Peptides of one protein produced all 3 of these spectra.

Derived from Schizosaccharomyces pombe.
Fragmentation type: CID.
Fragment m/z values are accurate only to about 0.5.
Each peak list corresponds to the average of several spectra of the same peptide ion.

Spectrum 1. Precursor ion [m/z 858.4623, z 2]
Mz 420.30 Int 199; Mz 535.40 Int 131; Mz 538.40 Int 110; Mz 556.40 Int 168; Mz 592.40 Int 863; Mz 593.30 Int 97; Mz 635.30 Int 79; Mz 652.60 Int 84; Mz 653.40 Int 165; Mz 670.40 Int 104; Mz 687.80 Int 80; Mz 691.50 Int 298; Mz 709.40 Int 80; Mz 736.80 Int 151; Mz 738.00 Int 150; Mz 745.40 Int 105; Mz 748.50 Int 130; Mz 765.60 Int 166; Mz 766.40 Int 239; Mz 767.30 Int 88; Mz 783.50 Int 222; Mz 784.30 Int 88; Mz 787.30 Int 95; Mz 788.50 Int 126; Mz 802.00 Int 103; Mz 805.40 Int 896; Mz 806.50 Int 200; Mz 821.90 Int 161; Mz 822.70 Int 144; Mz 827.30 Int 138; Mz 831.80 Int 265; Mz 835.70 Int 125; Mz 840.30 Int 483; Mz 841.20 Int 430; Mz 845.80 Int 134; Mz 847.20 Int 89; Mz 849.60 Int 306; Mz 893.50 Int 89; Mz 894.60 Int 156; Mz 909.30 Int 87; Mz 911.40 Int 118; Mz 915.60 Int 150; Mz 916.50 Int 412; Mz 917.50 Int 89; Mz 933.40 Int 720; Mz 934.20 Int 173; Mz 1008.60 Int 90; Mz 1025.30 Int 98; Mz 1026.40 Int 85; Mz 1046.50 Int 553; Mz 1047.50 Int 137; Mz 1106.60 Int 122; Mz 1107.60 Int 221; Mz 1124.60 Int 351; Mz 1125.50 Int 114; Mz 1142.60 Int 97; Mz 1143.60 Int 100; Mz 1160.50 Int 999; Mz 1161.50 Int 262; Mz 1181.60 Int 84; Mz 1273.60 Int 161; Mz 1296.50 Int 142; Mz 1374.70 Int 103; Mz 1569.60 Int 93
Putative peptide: LLDTLNLQNVGDSSVK
Estimated confidence: 99%
Fragment ions: 420.30: y4, 535.40: y5, 538.40: b5-H2O, 556.40: b5, 592.40: y6, 593.30: y6 M+1, 653.40: b6-NH3, 670.40: b6, 687.80: y13^2, 691.50: y7, 745.40: y14^2, 766.40: b7-NH3, 767.30: b7-NH3 M+1, 783.50: b7, 787.30: y8-H2O, 802.00: y15^2, 805.40: y8, 806.50: y8 M+1, 849.60: precursor-H2O^2, 893.50: b8-H2O, 894.60: b8-NH3, 911.40: b8, 933.40: y9, 1008.60: b9-NH3, 1046.50: y10, 1047.50: y10 M+1, 1106.60: b10-H2O, 1107.60: b10-NH3, 1124.60: b10, 1125.50: b10 M+1, 1142.60: y11-H2O, 1143.60: y11-NH3, 1160.50: y11, 1161.50: y11 M+1, 1181.60: b11, 1273.60: y12, 1296.50: b12, 1374.70: y13

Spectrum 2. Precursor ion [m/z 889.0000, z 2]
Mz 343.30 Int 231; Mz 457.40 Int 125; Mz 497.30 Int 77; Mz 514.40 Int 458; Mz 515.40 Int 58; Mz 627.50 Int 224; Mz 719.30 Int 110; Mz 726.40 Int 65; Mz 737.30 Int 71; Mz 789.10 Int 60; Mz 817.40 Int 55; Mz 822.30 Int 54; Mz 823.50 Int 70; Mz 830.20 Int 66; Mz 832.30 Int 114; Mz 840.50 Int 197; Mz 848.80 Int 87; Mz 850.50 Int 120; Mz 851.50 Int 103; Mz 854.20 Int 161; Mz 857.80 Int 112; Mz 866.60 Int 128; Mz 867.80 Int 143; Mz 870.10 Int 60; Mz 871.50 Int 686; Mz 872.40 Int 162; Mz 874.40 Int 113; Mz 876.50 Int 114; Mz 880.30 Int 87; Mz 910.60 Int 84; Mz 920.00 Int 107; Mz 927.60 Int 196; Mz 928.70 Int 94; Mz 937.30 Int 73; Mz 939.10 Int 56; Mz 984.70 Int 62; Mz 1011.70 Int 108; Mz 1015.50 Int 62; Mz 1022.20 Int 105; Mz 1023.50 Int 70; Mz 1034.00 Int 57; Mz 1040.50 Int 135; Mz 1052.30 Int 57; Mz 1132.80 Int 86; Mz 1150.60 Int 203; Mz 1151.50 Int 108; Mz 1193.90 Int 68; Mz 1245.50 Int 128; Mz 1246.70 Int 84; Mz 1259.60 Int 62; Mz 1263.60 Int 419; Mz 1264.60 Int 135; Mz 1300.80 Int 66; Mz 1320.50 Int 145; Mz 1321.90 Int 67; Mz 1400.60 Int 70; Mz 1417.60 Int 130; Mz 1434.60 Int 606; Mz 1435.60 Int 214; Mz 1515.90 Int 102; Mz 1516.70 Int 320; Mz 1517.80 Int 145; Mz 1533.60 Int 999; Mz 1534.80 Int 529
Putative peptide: SLYLM(+15.99)LLSNVIGNVPK
Estimated confidence: 99%
Fragment ions: 343.30: y3, 457.40: y4, 497.30: y5-NH3, 514.40: y5, 515.40: y5 M+1, 627.50: y6, 719.30: b6-H2O, 726.40: y7, 737.30: b6, 789.10: y14^2, 823.50: y8-NH3, 832.30: b7-H2O, 840.50: y8, 850.50: b7, 880.30: precursor-H2O^2, 910.60: y9-NH3, 927.60: y9, 928.70: y9 M+1, 937.30: b8, 1040.50: y10, 1150.60: b10, 1151.50: b10 M+1, 1263.60: b11, 1264.60: b11 M+1, 1300.80: y12, 1320.50: b12, 1417.60: b13-NH3, 1434.60: b13, 1435.60: b13 M+1, 1515.90: b14-H2O, 1533.60: b14

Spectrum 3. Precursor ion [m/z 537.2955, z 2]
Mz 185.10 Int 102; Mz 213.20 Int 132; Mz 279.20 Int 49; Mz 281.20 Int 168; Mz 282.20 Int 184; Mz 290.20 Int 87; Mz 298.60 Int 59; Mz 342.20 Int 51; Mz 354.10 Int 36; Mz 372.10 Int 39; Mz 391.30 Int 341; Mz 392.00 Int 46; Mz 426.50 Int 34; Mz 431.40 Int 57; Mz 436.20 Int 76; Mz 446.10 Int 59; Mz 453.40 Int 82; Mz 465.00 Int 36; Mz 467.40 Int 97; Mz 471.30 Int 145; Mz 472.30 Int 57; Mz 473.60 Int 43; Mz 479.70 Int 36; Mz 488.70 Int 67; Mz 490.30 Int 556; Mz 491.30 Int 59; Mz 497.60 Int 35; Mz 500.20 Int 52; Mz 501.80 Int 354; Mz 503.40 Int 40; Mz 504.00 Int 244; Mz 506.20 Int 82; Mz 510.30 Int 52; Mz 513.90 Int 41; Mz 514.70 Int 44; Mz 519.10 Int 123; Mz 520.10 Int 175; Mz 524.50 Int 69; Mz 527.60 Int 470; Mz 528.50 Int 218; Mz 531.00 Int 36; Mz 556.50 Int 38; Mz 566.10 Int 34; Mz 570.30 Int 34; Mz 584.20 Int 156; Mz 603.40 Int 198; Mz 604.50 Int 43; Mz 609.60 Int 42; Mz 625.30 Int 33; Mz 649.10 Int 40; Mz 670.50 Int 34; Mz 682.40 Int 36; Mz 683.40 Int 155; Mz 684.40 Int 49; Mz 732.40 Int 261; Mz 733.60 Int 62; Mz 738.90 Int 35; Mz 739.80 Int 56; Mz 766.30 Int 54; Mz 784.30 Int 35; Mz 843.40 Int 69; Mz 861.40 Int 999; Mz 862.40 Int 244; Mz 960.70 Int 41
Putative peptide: IVEEIVTDR
Estimated confidence: 99%
Fragment ions: 185.10: a2, 213.20: b2, 290.20: y2, 342.20: b3, 391.30: y3, 471.30: b4, 490.30: y4, 491.30: y4 M+1, 603.40: y5, 604.50: y5 M+1, 683.40: b6, 684.40: b6 M+1, 732.40: y6, 733.60: y6 M+1, 843.40: y7-H2O, 861.40: y7, 862.40: y7 M+1

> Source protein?
DNA repair/transcription protein mms19 (mms19, Q9UTR1).

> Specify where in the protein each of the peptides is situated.
IVEEIVTDR (27-35), LLDTLNLQNVGDSSVK (816-831), SLYLMLLSNVIGNVPK (880-895).

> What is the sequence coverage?
The peptides cover 41 of the 1018 residues, i.e. 4%.